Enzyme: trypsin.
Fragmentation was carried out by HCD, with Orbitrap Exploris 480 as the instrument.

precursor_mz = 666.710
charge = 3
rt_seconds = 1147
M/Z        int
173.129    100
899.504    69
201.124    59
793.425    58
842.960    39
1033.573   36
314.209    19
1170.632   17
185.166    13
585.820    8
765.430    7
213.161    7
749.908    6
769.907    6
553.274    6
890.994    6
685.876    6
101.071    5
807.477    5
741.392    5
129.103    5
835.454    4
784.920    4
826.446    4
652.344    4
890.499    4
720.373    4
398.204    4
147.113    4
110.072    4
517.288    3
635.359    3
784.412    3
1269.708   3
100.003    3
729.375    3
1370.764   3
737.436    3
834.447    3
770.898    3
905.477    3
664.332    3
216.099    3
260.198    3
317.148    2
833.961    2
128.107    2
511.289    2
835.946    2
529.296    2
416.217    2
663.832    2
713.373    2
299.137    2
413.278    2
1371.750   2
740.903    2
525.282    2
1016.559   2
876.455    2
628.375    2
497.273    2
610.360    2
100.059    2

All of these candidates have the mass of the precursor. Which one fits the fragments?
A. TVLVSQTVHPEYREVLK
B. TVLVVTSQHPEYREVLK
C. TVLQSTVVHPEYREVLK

A fits best. Compare the matched b and y ions: 18 for A, 13 for B and 14 for C.

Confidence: 0.99
Peak labels:
101.07,immonium Q
110.07,immonium H
129.10,y(1)-H2O
147.11,y(1)
173.13,a(2)
185.17,VL-CO internal
201.12,b(2)
213.16,VL internal
216.10,SQ internal
260.20,y(2)
299.14,SQT-H2O internal
314.21,b(3)
317.15,SQT internal
413.28,b(4)
416.22,VSQT internal
517.29,y(8)²⁺
585.82,y(9)²⁺
610.36,b(6)-H2O
628.38,b(6)
635.36,y(10)²⁺
685.88,y(11)²⁺
740.90,y(12)-H2O²⁺
741.39,y(12)-NH3²⁺
749.91,y(12)²⁺
784.41,y(13)-H2O²⁺
784.92,y(13)-H2O²⁺ iso1
793.43,y(13)²⁺
807.48,y(6)
833.96,y(14)-H2O²⁺
834.45,y(14)-NH3²⁺
842.96,y(14)²⁺
890.50,y(15)-H2O²⁺
890.99,y(15)-NH3²⁺
899.50,y(15)²⁺
1033.57,y(8)
1170.63,y(9)
1269.71,y(10)